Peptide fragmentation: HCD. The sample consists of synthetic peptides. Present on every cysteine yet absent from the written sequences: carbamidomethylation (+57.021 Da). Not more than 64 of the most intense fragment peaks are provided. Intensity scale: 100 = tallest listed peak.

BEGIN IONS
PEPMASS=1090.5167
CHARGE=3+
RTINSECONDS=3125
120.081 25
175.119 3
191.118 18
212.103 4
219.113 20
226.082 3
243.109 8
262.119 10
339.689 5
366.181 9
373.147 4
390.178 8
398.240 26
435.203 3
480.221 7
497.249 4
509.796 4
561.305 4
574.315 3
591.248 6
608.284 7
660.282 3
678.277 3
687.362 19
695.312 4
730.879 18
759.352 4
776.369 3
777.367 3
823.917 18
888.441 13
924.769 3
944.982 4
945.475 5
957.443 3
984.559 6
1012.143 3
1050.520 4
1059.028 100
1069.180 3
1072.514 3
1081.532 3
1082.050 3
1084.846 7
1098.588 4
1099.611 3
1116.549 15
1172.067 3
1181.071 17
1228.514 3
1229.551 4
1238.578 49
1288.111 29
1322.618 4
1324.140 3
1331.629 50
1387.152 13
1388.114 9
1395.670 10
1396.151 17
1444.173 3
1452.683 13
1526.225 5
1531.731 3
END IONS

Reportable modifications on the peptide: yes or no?
Negative.

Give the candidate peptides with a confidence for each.
AFFNQSVDEDPMLEWSPEEGGLLSPRYR [high, 99%]

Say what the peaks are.
1059.028 is y18^2+ | 1331.629 is y23^2+ | 1238.578 is y21^2+ | 1288.111 is y22^2+ | 120.081 is F immonium | 219.113 is b2 | 687.362 is y12^2+ | 730.879 is y13^2+ | 823.917 is y14^2+ | 191.118 is a2 | 1181.071 is y20^2+ | 1116.549 is y19^2+ | 888.441 is y15^2+ | 1452.683 is y25^2+ | 1387.152 is y24-NH3^2+ | 262.119 is int(FN) | 1395.670 is y24^2+ | 366.181 is b3 | 243.109 is int(NQ) | 390.178 is int(FNQ) | 608.284 is b5 | 1084.846 is precursor-NH3^3+ | 480.221 is b4 | 1526.225 is y26^2+ | 339.689 is y5^2+ | 1050.520 is y18-NH3^2+ | 509.796 is y9^2+ | 1322.618 is y23-H2O^2+ | 944.982 is y16^2+ | 695.312 is b6 | 1172.067 is y20-H2O^2+ | 1444.173 is y25-NH3^2+ | 777.367 is b7-NH3 | 175.119 is y1 | 574.315 is y10^2+ | 776.369 is b7-H2O

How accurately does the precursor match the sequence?
The m/z should be 1090.5118 in theory, so the error is +4.5 ppm.

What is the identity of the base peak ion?
mz=1059.028; ion=y18^2+; description=the last 18 residues (PMLEWSPEEGGLLSPRYR), charge 2+

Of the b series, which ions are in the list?
b2, b3, b4, b5 and b6.

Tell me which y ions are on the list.
y1, y5, y9, y10, y12, y13, y14, y15, y16, y18, y19, y20, y21, y22, y23, y24, y25 and y26.